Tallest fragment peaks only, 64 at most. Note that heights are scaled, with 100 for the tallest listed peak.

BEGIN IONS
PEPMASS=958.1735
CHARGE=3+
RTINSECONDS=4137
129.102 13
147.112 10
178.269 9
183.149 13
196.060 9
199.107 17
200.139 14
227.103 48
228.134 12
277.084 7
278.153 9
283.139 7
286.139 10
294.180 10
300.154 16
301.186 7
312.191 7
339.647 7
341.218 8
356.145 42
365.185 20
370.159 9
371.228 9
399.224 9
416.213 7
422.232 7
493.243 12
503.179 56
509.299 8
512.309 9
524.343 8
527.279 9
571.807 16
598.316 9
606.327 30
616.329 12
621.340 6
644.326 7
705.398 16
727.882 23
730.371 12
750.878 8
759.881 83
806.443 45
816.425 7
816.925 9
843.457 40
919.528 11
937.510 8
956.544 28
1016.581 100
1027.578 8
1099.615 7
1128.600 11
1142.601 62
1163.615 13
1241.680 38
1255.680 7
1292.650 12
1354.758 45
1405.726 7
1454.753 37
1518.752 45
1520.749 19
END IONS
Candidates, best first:
- AKTDSINILADVLPEEM[Oxidation]PITVLQSMK | 0.99
Mods: oxidation on M17
Calculated mass: 2871.4973 Da
Mass error: +0.5 ppm
Backbone bonds with an ion: 22 of 25
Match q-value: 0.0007
Protein match: Striatin-interacting protein 2 (STRIP2, Q9ULQ0)
Location: 533-558
Species: Homo sapiens
What each peak is:
| m/z | ion |
|---|---|
| 147.112 | y1 |
| 278.153 | y2 |
| 365.185 | y3 |
| 493.243 | y4 |
| 606.327 | y5 |
| 705.398 | y6 |
| 806.443 | y7 |
| 919.528 | y8 |
| 1016.581 | y9 |
| 1163.615 | y10 |
| 1292.650 | y11 |
| 1518.752 | y13 |
| 759.881 | y13^2 |
| 816.425 | y14^2 |
| 200.139 | b2 |
| 301.186 | b3 |
| 416.213 | b4 |
| 616.329 | b6 |
| 730.371 | b7 |
| 843.457 | b8 |
| 422.232 | b8^2 |
| 956.544 | b9 |
| 1027.578 | b10 |
| 1142.601 | b11 |
| 571.807 | b11^2 |
| 1241.680 | b12 |
| 621.340 | b12^2 |
| 1354.758 | b13 |
| 129.102 | y1-H2O |
| 1099.615 | y10-CH4SO |
| 1454.753 | y13-CH4SO |
| 727.882 | y13-CH4SO^2 |
| 750.878 | y13-H2O^2 |
| 598.316 | b6-H2O |
| 300.154 | b6-NH3^2 |
| 199.107 | int PE-CO |
| 227.103 | int PE |
| 228.134 | int IN |
| 277.084 | int EM[Oxidation] |
| 286.139 | int ADV |
| 294.180 | int PIT-H2O |
| 312.191 | int PIT |
| 341.218 | int INI |
| 356.145 | int PEE |
| 399.224 | int LADV |
| 503.179 | int PEEM[Oxidation] |
| 524.343 | int PITVL |
| 816.925 | y14^2+i |

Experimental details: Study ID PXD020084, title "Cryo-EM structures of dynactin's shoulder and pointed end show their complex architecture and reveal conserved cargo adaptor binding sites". The sample analysed here came from Homo sapiens. Recorded for this sample: run type: fraction series; material: purified dynactin complex from brain; treatment: BS3 crosslinking; dose: 1.5 mM BS3; time: 2 hours crosslinking at 4 °C; extract: peptide size exclusion crosslink enrichment; fraction: SEC fraction 9. Digestion of the proteins employed trypsin. Acquisition instrument: Orbitrap Fusion Lumos.